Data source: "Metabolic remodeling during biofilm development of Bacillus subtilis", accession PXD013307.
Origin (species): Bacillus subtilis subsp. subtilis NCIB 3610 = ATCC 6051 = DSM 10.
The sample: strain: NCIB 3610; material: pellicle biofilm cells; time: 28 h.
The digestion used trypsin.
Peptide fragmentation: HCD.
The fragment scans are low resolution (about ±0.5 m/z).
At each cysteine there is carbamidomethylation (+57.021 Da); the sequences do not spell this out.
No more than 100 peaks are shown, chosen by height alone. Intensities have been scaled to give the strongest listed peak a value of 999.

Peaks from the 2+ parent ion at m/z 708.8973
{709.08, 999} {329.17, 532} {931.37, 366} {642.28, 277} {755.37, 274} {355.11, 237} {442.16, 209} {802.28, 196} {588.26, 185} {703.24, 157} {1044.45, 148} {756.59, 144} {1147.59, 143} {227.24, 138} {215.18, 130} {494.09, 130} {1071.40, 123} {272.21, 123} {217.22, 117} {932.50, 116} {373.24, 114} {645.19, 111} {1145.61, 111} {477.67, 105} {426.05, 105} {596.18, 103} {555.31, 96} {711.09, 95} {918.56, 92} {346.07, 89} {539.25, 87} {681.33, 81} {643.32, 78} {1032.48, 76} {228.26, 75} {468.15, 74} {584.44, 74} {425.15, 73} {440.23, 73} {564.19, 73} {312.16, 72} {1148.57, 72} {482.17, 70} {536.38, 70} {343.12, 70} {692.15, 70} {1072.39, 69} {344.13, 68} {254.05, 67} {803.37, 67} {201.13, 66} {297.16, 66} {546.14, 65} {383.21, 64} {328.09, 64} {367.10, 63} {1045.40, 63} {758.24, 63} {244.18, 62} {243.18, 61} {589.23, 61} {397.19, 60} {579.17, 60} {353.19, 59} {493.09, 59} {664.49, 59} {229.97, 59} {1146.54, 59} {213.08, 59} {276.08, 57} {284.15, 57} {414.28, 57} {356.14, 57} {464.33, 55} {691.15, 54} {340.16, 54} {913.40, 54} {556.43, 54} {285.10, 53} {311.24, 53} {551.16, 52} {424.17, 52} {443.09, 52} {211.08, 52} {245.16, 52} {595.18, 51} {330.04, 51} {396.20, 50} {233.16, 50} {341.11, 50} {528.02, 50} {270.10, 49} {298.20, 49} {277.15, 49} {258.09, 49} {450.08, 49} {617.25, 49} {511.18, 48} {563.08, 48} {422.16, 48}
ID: GLVDNYLSIIPGR
Probability: 99%
Modifications: none | Molecular formula: C64H105N17O19 | Theoretical neutral mass: 1415.7773 Da | Bonds covered: 8 of 12 | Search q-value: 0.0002 | Order not fixed by the main ion series: G1-V3, P11-R13
Ion assignments: y3 (329.17), y4 (442.16), y5 (555.31), y6 (642.28), y7 (755.37), y8 (918.56), y9 (1032.48), y10 (1147.59), b3 (270.10), y4-H2O (424.17), y4-NH3 (425.15), b4-H2O (367.10), b5-NH3 (482.17), b6-NH3 (645.19), b7-NH3 (758.24), y4 13C (443.09), y6 13C (643.32), y10 13C (1148.57)